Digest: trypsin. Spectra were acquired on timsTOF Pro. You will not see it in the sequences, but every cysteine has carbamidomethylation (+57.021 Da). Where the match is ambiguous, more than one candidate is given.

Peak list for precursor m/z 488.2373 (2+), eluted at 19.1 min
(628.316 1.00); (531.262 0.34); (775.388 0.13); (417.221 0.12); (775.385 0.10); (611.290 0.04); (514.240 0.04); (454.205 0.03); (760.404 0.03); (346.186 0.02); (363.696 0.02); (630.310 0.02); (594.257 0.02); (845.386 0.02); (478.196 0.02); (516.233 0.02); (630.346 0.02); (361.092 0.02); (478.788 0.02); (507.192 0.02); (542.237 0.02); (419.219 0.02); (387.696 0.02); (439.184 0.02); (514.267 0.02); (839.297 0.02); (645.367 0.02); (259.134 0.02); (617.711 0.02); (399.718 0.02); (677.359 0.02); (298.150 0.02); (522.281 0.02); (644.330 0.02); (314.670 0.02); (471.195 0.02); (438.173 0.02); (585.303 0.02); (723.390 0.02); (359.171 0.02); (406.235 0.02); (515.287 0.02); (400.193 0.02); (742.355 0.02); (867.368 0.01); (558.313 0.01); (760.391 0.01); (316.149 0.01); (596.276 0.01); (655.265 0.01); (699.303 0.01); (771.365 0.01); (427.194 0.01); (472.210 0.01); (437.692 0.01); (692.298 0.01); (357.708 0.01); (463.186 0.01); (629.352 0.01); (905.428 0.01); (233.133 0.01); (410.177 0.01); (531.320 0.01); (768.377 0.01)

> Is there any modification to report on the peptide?
None.

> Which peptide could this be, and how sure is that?
* AEFPNANGR	high, 99%

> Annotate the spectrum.
- y(3), 346.186
- y(4), 417.221
- y(5), 531.262
- y(6), 628.316
- y(7), 775.385
- y(4)-NH3, 400.193
- y(5)-NH3, 514.240
- y(6)-NH3, 611.290
- b(4)-H2O, 427.194
- int FPN, 359.171
- int PNANG, 454.205

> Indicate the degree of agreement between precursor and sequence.
The calculated m/z comes out at 488.2358, for an error of +3.1 ppm.

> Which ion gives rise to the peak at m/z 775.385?
m/z 775.385 is y(7): the last 7 residues (FPNANGR), charge 1+.

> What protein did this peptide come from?
Periplasmic multidrug efflux lipoprotein (CCNA_01261, A0A0H3C6X3), residues 254 to 262.

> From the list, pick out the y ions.
y3, y4, y5, y6 and y7.